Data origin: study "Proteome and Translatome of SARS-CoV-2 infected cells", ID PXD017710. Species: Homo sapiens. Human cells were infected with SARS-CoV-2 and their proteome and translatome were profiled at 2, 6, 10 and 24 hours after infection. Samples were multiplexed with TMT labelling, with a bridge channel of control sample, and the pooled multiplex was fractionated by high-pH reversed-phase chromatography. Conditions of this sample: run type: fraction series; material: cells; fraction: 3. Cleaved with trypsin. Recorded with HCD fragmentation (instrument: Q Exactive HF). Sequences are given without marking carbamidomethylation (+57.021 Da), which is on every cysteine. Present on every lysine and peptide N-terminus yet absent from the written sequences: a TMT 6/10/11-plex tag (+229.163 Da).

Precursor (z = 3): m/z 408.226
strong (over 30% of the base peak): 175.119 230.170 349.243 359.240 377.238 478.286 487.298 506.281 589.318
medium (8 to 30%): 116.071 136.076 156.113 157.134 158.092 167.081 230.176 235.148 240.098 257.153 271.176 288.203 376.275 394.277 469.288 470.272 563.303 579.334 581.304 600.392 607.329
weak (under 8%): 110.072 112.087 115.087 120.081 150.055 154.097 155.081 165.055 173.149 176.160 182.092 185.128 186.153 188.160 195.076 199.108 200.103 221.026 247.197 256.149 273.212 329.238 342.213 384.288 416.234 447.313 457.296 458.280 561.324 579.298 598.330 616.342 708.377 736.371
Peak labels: imm R-17 = 112.087, imm F = 120.081, internal-AL-28 = 157.134, y1-17 = 158.092, y1 = 175.119, internal-AL = 185.128, internal-QA = 200.103, intact tag = 230.170, y2-17 = 271.176, y2 = 288.203, y3-17 = 342.213, a1 = 349.243, y3 = 359.240, b1 = 377.238, y4-18 = 469.288, y4-17 = 470.272, a2 = 478.286, y4 = 487.298, b2 = 506.281, a3 = 579.334, b3-18 = 589.318, y5-18 = 598.330, b3 = 607.329, y5 = 616.342, a4 = 708.377, b4 = 736.371
ID: FETEQALR - confident, 99%
Modifications: only the fixed ones
Molecular formula: C51[13C]4H88N13[15N]O17
Intensity explained: 70%
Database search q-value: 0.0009
Measured neutral mass: 1221.656 Da
Residues the ladder does not order: none